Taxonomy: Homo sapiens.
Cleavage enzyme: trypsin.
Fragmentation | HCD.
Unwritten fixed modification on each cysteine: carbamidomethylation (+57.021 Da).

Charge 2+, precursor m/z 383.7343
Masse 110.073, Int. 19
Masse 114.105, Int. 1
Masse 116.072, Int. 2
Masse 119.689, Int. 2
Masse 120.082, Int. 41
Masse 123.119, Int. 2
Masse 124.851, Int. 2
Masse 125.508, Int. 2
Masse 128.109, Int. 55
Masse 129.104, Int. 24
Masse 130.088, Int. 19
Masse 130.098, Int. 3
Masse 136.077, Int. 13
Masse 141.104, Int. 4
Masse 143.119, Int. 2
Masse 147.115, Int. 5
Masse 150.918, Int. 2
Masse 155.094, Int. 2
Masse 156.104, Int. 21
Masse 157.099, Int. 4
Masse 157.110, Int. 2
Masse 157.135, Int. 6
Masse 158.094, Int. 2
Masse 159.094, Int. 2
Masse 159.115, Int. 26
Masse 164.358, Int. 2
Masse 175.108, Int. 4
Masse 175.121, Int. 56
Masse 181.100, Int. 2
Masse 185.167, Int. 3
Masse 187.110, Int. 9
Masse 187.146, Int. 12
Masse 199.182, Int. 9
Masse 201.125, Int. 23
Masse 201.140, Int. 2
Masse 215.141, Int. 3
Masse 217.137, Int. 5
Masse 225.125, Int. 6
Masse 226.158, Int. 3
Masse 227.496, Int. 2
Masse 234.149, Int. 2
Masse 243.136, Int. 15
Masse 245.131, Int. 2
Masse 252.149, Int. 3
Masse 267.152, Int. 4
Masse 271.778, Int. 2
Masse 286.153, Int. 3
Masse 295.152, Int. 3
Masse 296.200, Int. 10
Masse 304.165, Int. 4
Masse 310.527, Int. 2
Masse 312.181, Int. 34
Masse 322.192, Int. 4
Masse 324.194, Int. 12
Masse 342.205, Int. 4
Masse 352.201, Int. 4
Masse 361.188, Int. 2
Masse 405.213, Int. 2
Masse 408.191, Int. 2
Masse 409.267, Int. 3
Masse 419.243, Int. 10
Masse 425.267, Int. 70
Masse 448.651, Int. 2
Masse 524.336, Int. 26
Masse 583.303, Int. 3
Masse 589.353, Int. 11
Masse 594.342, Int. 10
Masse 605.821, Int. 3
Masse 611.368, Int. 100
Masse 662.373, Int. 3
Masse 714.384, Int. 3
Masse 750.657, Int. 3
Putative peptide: [+42.0106]-LSVIHR
Estimated probability: 70%
Competing matches: [+42.0106]-LSVLHR (30%)
Assignments, assuming the first: 175.121 = y1, 312.181 = y2, 425.267 = y3, 524.336 = y4, 611.368 = y5, 156.104 = b1, 243.136 = b2, 342.205 = b3, 157.110 = y1-H2O, 158.094 = y1-NH3, 295.152 = y2-NH3, 594.342 = y5-NH3, 225.125 = b2-H2O, 324.194 = b3-H2O, 128.109 = a1, 215.141 = a2, 159.115 = SV-CO internal, 187.110 = SV internal, 110.073 = imm H